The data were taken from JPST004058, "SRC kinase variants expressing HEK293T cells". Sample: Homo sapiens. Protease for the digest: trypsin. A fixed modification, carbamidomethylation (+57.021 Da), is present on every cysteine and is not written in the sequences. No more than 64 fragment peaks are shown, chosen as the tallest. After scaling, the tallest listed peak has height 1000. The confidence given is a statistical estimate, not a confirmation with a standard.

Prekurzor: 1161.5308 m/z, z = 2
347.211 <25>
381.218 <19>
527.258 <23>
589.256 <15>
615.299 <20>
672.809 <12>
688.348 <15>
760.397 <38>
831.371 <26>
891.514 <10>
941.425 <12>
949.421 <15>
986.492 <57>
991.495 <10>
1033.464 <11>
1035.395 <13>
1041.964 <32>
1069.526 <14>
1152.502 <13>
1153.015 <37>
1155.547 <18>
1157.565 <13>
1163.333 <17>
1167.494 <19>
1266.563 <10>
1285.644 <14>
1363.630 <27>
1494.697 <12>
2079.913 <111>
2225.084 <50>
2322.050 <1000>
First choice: LEPSTSTDQPVT(+79.97)PEPTSQATR (0.90)
Modifications: phosphorylation on T12
Elemental formula: C93H153N26O41P
Bonds covered: 8 of 20
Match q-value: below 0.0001
Organism: Homo sapiens
Observed mass: 2321.047 Da
Order taken from the database: L1-E2, P3-S6, T7-D8, P13-E14, P15-R21
Matched peaks: b6+ = 615.299, y7+ = 760.397, b8+ = 831.371, b9-H2O+ = 941.425, y9+ = 986.492, y19-H3PO4++ = 991.495, y10-H3PO4+ = 1069.526, precursor-H2O++ = 1152.502, precursor-NH3++ = 1153.015, b11+ = 1155.547, y10+ = 1167.494, y11+ = 1266.563, y12+ = 1363.630, y19+ = 2079.913, precursor+ = 2322.050